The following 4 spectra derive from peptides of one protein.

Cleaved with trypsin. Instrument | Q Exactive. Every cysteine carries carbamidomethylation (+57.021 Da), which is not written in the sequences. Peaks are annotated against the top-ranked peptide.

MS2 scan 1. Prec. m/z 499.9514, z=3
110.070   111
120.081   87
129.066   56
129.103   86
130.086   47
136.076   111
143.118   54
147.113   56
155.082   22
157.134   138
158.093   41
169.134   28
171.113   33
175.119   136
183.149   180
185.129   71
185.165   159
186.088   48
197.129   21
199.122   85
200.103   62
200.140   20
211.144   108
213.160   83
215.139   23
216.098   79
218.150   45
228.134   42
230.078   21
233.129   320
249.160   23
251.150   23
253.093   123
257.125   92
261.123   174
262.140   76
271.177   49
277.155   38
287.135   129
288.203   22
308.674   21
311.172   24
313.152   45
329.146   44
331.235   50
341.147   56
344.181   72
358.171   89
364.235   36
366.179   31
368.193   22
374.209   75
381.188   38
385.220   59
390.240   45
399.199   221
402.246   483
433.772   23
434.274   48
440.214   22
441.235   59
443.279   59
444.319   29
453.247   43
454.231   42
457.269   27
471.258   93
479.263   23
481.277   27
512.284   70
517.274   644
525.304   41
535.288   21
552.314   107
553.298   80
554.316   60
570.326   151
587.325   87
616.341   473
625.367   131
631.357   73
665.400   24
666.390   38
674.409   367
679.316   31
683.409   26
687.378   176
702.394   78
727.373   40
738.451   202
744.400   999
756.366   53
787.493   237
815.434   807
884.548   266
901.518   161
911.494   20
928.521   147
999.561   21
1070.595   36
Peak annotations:
175.119  y1
288.203  y2
402.246  y3
517.274  y4
616.341  y5
308.674  y5++
687.378  y6
744.400  y7
815.434  y8
928.521  y9
999.561  y10
1070.595  y11
213.160  b2
570.326  b6
683.409  b7
158.093  y1-NH3
271.177  y2-NH3
385.220  y3-NH3
727.373  y7-NH3
911.494  y9-NH3
481.277  b5-H2O
552.314  b6-H2O
553.298  b6-NH3
665.400  b7-H2O
185.165  a2
129.066  internal AG
143.118  internal AV-CO
157.134  internal AI-CO
171.113  internal AV
185.129  internal AI
186.088  internal NA
197.129  internal LT-H2O
200.103  internal AGA
200.140  internal NL-CO
215.139  internal LT
216.098  internal TN
228.134  internal NL
230.078  internal DN
257.125  internal NAA
287.135  internal TNA
329.146  internal VDN
358.171  internal TNAA
What it could be:
- VLTNAAIAGAVDNLR | 0.99
Probable second peptide in the scan: IPLTEILAK [z=2] - y1 147.113, b2 211.144, y2 218.150, y3 331.235, y4 444.319, b5 554.316, y6 674.409, y7 787.493, y8 884.548

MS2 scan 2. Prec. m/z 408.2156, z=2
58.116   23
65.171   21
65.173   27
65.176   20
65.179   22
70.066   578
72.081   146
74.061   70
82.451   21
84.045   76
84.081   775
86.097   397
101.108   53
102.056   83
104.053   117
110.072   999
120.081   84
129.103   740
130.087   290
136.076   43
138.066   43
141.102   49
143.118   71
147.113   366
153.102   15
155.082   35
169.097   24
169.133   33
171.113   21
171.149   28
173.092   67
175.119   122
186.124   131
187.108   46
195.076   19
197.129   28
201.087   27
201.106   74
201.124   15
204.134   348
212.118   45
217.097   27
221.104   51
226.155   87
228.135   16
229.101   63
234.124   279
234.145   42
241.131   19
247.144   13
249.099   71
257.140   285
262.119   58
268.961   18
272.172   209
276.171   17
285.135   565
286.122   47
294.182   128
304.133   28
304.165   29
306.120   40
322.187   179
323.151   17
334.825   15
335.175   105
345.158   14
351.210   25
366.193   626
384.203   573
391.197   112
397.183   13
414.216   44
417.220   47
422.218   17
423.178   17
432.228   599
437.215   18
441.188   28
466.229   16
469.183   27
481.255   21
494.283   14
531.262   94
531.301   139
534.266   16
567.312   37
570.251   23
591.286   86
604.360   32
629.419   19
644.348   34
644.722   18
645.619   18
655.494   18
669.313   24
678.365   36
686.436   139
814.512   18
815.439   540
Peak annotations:
147.113  y1
204.134  y2
335.175  y3
432.228  y4
531.301  y5
678.365  y6
285.135  b2
384.203  b3
481.255  b4
241.131  b4++
669.313  b6
129.103  y1-H2O
130.087  y1-NH3
186.124  y2-H2O
187.108  y2-NH3
414.216  y4-H2O
366.193  b3-H2O
257.140  a2
169.133  internal VP-CO
197.129  internal VP
201.106  internal PM-CO
229.101  internal PM
247.144  internal FV
286.122  internal PMG
70.066  imm P
72.081  imm V
84.081  imm K-NH3
101.108  imm K
104.053  imm M
110.072  imm H
120.081  imm F
What it could be:
- HFVPMGK | 0.99

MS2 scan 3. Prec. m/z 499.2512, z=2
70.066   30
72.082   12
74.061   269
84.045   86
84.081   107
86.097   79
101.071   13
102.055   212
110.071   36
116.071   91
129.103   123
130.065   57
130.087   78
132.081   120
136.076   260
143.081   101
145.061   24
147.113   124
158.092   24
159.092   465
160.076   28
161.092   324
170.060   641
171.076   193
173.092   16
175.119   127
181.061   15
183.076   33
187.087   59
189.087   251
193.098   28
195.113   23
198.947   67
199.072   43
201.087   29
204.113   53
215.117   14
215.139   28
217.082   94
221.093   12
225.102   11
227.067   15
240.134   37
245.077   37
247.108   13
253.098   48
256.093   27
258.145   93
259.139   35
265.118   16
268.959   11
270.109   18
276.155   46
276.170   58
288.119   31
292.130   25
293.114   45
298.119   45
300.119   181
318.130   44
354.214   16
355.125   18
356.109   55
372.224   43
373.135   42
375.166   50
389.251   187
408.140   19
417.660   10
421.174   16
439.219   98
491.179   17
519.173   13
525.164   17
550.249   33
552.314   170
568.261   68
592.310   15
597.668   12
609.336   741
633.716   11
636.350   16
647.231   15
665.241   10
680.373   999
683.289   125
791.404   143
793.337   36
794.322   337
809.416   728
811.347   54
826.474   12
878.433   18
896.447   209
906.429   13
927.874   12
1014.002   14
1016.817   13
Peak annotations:
175.119  y1
276.170  y2
389.251  y3
552.314  y4
609.336  y5
680.373  y6
809.416  y7
896.447  y8
189.087  b2
318.130  b3
158.092  y1-NH3
259.139  y2-NH3
372.224  y3-NH3
592.310  y5-NH3
791.404  y7-H2O
878.433  y8-H2O
171.076  b2-H2O
300.119  b3-H2O
74.061  a1
161.092  a2
173.092  internal EA-CO
183.076  internal EA-H2O
193.098  internal GY-CO
199.072  internal SE-H2O
201.087  internal EA
215.139  internal LT
217.082  internal SE
221.093  internal GY
270.109  internal SEA-H2O
288.119  internal SEA
292.130  internal AGY
421.174  internal EAGY
84.045  imm E-H2O
86.097  imm L/I
102.055  imm E
136.076  imm Y
What it could be:
- TSEAGYLTR | 0.99
Probable second peptide in the scan: WQDEYEK [z=2] - y1 147.113, y2 276.155, y3 439.219, y4 568.261, y5 683.289, y6 811.347

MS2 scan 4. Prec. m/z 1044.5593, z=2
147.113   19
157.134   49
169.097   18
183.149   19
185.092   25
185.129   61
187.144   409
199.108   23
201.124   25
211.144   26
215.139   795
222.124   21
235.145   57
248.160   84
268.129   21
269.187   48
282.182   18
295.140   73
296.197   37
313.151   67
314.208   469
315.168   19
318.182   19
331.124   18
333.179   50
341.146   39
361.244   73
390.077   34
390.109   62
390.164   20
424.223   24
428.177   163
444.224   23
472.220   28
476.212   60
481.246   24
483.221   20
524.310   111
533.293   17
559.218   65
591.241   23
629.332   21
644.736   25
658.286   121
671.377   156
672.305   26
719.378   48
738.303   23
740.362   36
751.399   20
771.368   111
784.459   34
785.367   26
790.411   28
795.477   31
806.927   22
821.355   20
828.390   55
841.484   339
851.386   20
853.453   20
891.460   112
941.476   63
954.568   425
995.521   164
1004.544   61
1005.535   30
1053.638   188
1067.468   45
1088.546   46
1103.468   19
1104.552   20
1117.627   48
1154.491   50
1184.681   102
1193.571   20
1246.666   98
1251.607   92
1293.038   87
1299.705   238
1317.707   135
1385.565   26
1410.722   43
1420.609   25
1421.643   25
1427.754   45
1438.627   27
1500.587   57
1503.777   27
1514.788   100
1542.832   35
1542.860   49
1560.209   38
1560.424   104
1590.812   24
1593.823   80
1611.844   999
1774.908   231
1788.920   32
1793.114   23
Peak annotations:
147.113  y1
248.160  y2
361.244  y3
524.310  y4
671.377  y5
784.459  y6
841.484  y7
954.568  y8
1053.638  y9
1184.681  y10
1299.705  y11
1427.754  y12
1514.788  y13
1611.844  y14
1774.908  y15
215.139  b2
314.208  b3
1410.722  y12-NH3
1593.823  y14-H2O
296.197  b3-H2O
187.144  a2
185.092  internal PS
295.140  internal PSQ-H2O
313.151  internal PSQ
318.182  internal GLF
331.124  internal SQD
424.223  internal LFY
428.177  internal PSQD
476.212  internal YPSQ
481.246  internal GLFY
559.218  internal PSQDM
658.286  internal PSQDMV
What it could be:
- TIVYPSQDMVLGLFYLTK | 0.99

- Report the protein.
  DNA-directed RNA polymerase subunit beta' (rpoC, A0AAE6M8H3, Treponema phagedenis).

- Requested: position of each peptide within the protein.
  TIVYPSQDMVLGLFYLTK (487-504), TSEAGYLTR (757-765), HFVPMGK (1192-1198), VLTNAAIAGAVDNLR (1335-1349).

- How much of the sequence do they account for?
  Covered: 49 of 1430 residues = 3%.